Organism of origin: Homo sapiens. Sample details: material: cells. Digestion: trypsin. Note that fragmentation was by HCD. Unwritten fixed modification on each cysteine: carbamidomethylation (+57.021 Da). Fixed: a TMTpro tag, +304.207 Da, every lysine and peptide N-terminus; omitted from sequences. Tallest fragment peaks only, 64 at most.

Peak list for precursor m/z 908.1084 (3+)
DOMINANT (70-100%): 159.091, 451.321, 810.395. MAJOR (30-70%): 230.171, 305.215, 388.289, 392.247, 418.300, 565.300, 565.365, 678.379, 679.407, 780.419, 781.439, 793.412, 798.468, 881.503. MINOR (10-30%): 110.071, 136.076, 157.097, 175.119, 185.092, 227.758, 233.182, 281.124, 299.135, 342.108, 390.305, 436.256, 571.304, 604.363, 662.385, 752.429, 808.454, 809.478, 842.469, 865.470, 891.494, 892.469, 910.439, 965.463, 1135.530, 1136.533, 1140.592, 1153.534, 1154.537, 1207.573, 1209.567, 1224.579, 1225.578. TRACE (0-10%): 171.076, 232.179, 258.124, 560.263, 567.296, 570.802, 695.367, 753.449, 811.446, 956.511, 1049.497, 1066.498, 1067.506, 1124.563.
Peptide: MEIDDGTSAWGDPSNYNNK [strong]
Calculated monoisotopic mass: 2721.2838 Da
Precursor mass error: +7.2 ppm
Backbone bonds with an ion: 14 of 18
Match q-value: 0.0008
Residues the ladder does not order: D5-G6, W10-D12, P13-S14
Fragment assignments:
- Imm-Y, 136.076
- Imm-W, 159.091
- int(PSN-18), 281.124
- int(PSN), 299.135
- whole tag, 305.215
- b1, 436.256
- y1, 451.321
- b2, 565.300
- y2, 565.365
- y7^2, 570.802
- y7^2+i, 571.304
- y3-17, 662.385
- b3, 678.379
- y3, 679.407
- b4, 793.412
- y4, 842.469
- y5, 956.511
- b6, 965.463
- b7, 1066.498
- b7+i, 1067.506
- b8-18, 1135.530
- b8-18+i, 1136.533
- y7, 1140.592
- b8, 1153.534
- b9, 1224.579